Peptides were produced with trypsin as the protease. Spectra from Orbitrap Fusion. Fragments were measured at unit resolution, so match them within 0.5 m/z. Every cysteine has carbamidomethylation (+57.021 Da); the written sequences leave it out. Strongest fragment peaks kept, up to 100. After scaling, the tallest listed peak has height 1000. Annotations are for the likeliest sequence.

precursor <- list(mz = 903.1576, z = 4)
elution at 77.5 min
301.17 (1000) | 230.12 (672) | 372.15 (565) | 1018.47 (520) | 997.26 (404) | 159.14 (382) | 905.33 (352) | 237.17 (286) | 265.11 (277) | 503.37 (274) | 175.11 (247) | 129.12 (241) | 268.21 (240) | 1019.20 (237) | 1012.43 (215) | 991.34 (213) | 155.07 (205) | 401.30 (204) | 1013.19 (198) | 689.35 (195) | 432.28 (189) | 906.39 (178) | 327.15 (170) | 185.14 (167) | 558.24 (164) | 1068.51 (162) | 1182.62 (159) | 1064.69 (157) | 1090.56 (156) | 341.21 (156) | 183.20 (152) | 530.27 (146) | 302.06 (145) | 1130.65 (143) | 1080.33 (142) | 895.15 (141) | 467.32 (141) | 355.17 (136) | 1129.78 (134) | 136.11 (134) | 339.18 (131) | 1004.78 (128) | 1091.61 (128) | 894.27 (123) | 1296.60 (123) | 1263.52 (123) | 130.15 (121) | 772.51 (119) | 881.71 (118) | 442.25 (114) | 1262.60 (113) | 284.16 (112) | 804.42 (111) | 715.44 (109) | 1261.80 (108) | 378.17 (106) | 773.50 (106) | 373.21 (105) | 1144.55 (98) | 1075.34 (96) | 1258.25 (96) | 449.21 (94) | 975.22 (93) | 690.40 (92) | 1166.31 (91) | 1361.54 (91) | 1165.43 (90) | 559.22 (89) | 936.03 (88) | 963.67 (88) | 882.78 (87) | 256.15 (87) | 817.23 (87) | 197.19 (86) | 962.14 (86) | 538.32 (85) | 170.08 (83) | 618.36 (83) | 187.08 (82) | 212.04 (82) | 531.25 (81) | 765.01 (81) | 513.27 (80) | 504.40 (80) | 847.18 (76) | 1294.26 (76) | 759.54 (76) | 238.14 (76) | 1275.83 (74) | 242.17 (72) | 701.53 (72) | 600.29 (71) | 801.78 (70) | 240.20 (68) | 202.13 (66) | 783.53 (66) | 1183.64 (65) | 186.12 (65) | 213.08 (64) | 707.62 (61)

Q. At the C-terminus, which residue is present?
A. R, that is, arginine.

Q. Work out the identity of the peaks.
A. 136.11 (imm Y), 159.14 (imm W), 175.11 (y1), 202.13 (a2), 212.04 (b2-H2O), 230.12 (b2), 301.17 (b3), 355.17 (b4-NH3), 372.15 (b4), 373.21 (b4 13C), 432.28 (y3), 503.37 (y4), 504.40 (y4 13C), 530.27 (a5), 558.24 (b5), 600.29 (y5-H2O), 618.36 (y5), 689.35 (y6), 690.40 (y6 13C), 801.78 (b15^2+), 804.42 (y7), 905.33 (y8), 906.39 (y8 13C), 1004.78 (y17^2+), 1018.47 (y27^3+), 1068.51 (y9), 1129.78 (y19^2+), 1182.62 (y10), 1183.64 (y10 13C), 1258.25 (y21^2+), 1262.60 (b23-H2O^2+), 1296.60 (y11)

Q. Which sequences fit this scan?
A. {"DNAAWPGLAQAEQLHGKEM[Oxidation]SYNNYTDADAAWR": 0.99}

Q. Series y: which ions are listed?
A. y1, y3, y4, y5, y6, y7, y8, y9, y10, y11, y17, y19, y21 and y27.

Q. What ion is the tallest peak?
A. The ion b3 accounts for m/z 301.17: the first 3 residues (DNA), charge 1+.

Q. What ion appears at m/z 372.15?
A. The identity of the m/z 372.15 peak is b4: the first 4 residues (DNAA), charge 1+.